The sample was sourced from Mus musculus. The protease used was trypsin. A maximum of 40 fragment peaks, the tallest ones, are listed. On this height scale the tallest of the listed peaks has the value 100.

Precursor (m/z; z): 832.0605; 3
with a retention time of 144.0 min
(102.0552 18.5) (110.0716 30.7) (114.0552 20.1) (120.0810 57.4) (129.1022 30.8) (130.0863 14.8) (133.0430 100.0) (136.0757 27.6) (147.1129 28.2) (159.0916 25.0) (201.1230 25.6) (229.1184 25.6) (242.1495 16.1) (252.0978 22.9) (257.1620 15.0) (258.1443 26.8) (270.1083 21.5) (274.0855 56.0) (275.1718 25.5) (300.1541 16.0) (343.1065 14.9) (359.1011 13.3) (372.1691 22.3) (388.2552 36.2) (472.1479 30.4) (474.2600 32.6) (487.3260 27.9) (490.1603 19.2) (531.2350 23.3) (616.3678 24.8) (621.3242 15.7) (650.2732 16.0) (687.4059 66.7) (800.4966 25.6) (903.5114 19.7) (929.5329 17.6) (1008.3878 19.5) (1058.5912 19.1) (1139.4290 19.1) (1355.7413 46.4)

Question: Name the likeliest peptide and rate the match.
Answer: [Acetyl]-AC[Carbamidomethyl]SEFSFHMPSLEELAEVLQK [99%]

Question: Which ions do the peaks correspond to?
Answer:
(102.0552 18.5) [imm. E] (110.0716 30.7) [imm. H] (114.0552 20.1) [b1] (120.0810 57.4) [imm. F] (129.1022 30.8) [y1-H2O] (130.0863 14.8) [y1-NH3] (133.0430 100.0) [imm. C(cam)] (136.0757 27.6) [unknown] (147.1129 28.2) [y1] (159.0916 25.0) [unknown] (201.1230 25.6) [int SL] (229.1184 25.6) [int EV] (242.1495 16.1) [int LQ] (252.0978 22.9) [unknown] (257.1620 15.0) [y2-H2O] (258.1443 26.8) [y2-NH3] (270.1083 21.5) [unknown] (274.0855 56.0) [b2] (275.1718 25.5) [y2] (300.1541 16.0) [int AEV] (343.1065 14.9) [b3-H2O] (359.1011 13.3) [unknown] (372.1691 22.3) [int SFH] (388.2552 36.2) [y3] (472.1479 30.4) [b4-H2O] (474.2600 32.6) [unknown] (487.3260 27.9) [y4] (490.1603 19.2) [b4] (531.2350 23.3) [unknown] (616.3678 24.8) [y5] (621.3242 15.7) [unknown] (650.2732 16.0) [unknown] (687.4059 66.7) [y6] (800.4966 25.6) [y7] (903.5114 19.7) [unknown] (929.5329 17.6) [y8] (1008.3878 19.5) [b8] (1058.5912 19.1) [unknown] (1139.4290 19.1) [b9] (1355.7413 46.4) [y12]

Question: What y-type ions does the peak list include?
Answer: y1, y2, y3, y4, y5, y6, y7, y8 and y12.

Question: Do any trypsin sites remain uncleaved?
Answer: Count: 0.

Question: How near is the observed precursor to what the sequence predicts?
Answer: Calculation gives m/z 832.0591, hence an error of +1.6 ppm.